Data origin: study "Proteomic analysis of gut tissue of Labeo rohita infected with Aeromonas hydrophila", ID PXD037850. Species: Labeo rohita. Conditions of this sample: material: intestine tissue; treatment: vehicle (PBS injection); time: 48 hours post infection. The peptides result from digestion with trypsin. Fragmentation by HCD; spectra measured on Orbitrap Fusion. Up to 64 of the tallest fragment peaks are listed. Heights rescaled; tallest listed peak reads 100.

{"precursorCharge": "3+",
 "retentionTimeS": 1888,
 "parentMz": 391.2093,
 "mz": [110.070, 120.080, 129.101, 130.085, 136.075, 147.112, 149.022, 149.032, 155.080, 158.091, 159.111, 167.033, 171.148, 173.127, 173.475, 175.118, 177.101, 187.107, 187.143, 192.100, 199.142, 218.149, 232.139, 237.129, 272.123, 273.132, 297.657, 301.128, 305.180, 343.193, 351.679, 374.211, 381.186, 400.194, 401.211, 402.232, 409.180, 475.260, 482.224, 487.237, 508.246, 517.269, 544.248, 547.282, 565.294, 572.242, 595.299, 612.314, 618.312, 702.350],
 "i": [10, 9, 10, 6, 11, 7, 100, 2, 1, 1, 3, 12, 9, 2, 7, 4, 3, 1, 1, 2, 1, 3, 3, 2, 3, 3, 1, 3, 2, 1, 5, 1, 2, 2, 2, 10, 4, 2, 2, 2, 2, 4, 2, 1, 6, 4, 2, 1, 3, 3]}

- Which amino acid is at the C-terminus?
  Lysine (K)

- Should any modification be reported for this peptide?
  Modifications to report: none.

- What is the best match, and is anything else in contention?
  VVGDVHYPSAK (very high)

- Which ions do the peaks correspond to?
  136.075 Imm-Y | 110.070 Imm-H | 129.101 y1-H2O | 402.232 y4 | 171.148 a2 | 147.112 y1 | 565.294 y5 | 130.085 y1-NH3 | 351.679 y6++ | 409.180 internal GDVH | 218.149 y2 | 702.350 y6 | 272.123 internal VGD | 487.237 y9++ | 305.180 y3 | 401.211 y7++ | 400.194 internal VHY | 199.142 b2 | 547.282 y5-H2O

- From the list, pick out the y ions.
  y1, y2, y3, y4, y5, y6, y7 and y9.